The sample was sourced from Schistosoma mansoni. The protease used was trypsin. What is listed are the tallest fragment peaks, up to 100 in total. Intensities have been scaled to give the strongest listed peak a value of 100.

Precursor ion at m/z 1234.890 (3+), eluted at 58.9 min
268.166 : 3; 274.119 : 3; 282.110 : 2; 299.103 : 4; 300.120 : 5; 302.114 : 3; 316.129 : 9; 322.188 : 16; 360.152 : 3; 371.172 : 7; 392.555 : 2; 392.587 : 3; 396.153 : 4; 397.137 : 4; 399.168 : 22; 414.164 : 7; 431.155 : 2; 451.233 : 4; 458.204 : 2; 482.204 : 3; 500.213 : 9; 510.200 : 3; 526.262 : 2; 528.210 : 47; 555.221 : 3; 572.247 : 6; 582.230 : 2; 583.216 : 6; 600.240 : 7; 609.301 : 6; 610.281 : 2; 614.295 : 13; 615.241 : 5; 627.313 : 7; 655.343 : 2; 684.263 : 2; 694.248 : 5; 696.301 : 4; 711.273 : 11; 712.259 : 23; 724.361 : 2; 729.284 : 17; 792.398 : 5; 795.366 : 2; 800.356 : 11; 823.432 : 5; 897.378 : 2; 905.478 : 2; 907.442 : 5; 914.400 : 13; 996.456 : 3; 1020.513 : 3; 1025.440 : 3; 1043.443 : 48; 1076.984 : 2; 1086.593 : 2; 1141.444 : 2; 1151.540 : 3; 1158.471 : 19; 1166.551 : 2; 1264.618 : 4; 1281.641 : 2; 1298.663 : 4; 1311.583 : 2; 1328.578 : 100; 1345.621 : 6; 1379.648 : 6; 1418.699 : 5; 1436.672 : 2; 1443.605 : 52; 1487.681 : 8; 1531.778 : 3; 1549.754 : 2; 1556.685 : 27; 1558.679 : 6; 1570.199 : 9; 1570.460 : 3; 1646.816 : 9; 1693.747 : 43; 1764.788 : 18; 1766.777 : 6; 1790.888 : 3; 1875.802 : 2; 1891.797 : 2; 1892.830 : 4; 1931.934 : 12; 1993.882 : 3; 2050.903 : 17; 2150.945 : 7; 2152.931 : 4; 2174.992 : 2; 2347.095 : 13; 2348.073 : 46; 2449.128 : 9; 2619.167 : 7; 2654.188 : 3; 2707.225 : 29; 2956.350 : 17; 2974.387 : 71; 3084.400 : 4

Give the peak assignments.
y2 +FR 322.188; y3 +E 451.233; y4 +Y 614.295; y6 +GE 800.356; y7 +N 914.400; y8 +E 1043.443; y9 +D 1158.471; y11 +GL 1328.578; y12 +D 1443.605; y13 +I 1556.685; y14 +H 1693.747; y15 +A 1764.788; y16 +Q 1892.830; y17 +T 1993.882; y18 +G 2050.903; y21 +PVT 2348.073; y22 +T 2449.128; y25 +SGN 2707.225; y28 +PAV 2974.387; y28^2+ 1487.681; b4 414.164; b5 +W 600.240; b6 +E 729.284; b8 +PA 897.378; y8-H2O 1025.440; y9-NH3 1141.444; y16-NH3 1875.802; y28-H2O 2956.350; b3-NH3 282.110; b4-H2O 396.153; b4-NH3 397.137; b5-H2O 582.230; b5-NH3 583.216; b6-H2O 711.273; b6-NH3 712.259; a5 572.247; int PAV 268.166; int DW-CO 274.119; int SPD 300.120; int DW 302.114; int WE 316.129; int SGNT 360.152; int PDW 399.168; int DWE 431.155; int PAVSGN 526.262; int PDWE 528.210; int PDWEPA 696.301

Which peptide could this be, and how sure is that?
NSPDWEPAVSGNTPVTGTQAHIDGLDENGEYEFR
P(correct): 99%

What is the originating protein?
non-specific serine/threonine protein kinase (A0A5K4ELN3), residues 3627 to 3660; it is shared, with other genes numbering 1.

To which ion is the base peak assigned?
m/z 1328.578 is y11: the last 11 residues (GLDENGEYEFR), charge 1+.

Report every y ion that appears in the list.
y2, y3, y4, y6, y7, y8, y9, y11, y12, y13, y14, y15, y16, y17, y18, y21, y22, y25 and y28.

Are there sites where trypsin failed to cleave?
No missed sites.